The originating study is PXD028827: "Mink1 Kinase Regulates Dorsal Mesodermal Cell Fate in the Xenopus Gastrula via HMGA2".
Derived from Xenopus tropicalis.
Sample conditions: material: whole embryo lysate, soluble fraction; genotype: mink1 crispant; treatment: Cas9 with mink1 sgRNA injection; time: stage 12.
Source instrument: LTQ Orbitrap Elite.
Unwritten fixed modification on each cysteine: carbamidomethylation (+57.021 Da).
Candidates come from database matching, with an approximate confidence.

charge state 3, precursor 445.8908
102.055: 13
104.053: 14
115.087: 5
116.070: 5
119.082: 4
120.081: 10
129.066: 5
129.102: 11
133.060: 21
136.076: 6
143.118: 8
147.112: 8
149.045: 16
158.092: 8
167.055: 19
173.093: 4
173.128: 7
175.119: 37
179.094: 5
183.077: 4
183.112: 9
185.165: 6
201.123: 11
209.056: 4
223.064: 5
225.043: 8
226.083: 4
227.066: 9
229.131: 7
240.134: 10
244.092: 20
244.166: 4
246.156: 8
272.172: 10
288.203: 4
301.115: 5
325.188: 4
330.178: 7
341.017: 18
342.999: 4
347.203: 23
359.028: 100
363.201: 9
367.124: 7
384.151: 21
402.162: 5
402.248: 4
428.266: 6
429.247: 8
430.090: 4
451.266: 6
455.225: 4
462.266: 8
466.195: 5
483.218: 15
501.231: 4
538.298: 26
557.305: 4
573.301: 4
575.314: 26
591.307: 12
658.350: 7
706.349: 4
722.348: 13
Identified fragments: 175.12: y1 +R, 246.16: y2 +A, 347.20: y3 +T, 575.31: y5 +EV, 722.35: y6 +M(+15.99), 244.09: b2 +DQ, 301.12: b3 +G, 402.16: b4 +T, 501.23: b5 +V, 158.09: y1-NH3, 229.13: y2-NH3, 330.18: y3-NH3, 428.27: y4-H2O, 429.25: y4-NH3, 557.31: y5-H2O, 658.35: y6-CH4SO, 226.08: b2-H2O, 227.07: b2-NH3, 384.15: b4-H2O, 483.22: b5-H2O, 102.06: imm(E), 104.05: imm(M)
Best match: DQGTVIM(+15.99)EVTAR
Chance of being right: 99%
Close rivals: n/a
Chemical formula: C54H94N16O21S | Calculated mass: 1334.6500 Da | Error: +0.4 ppm | Cleavages seen: 9 of 11 | Residues whose order the peaks leave open: D1-Q2, E8-V9